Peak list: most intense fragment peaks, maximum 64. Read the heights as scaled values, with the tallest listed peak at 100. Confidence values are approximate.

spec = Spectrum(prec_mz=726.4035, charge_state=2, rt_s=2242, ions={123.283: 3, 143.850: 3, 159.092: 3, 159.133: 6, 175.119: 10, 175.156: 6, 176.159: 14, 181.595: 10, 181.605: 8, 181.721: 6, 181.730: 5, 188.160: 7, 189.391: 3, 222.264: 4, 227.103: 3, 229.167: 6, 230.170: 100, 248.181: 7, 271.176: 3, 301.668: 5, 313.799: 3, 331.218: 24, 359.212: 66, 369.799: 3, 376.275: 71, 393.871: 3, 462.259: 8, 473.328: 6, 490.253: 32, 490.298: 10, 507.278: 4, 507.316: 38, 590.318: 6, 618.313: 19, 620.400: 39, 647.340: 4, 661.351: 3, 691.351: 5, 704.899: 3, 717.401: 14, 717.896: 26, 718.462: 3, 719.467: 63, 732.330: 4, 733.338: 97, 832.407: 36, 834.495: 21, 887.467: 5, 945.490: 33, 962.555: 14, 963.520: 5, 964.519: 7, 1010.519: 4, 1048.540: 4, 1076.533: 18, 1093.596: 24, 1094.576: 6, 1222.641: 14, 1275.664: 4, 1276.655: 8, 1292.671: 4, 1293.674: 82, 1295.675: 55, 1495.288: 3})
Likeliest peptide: [+229.1629]-EMQDVLMK[+229.1629]
Estimated probability: 99%
Not ruled out: none found
PTMs: a TMT 6/10/11-plex tag on the N-terminus and a TMT 6/10/11-plex tag on K8 | Precursor mass error: -0.3 ppm | Bonds covered: 7 of 7 | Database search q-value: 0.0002 | Protein match: DUF169 domain-containing protein (DQK91_10965, A0A6P1ZIZ5) | Position in protein: 5-12 | Species: Oceanidesulfovibrio marinus | Precursor neutral mass: 1450.792 Da | Order taken from the database: none
Peak labels:
* 230.170 = whole tag
* 331.218 = a1
* 359.212 = b1
* 376.275 = y1
* 462.259 = a2
* 490.253 = b2
* 507.316 = y2
* 590.318 = a3
* 618.313 = b3
* 620.400 = y3
* 717.401 = precursor-H2O^2
* 717.896 = precursor-NH3^2
* 719.467 = y4
* 733.338 = b4
* 832.407 = b5
* 834.495 = y5
* 945.490 = b6
* 962.555 = y6
* 1048.540 = a7
* 1076.533 = b7
* 1093.596 = y7

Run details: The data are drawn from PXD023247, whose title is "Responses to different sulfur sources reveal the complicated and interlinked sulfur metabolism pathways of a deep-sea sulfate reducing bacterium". Species of origin: Oceanidesulfovibrio marinus. The sample: run type: fraction series; strain: CS1; material: cells. The sample was digested using trypsin. Peptides were fragmented with HCD and the spectra were recorded on Q Exactive Plus.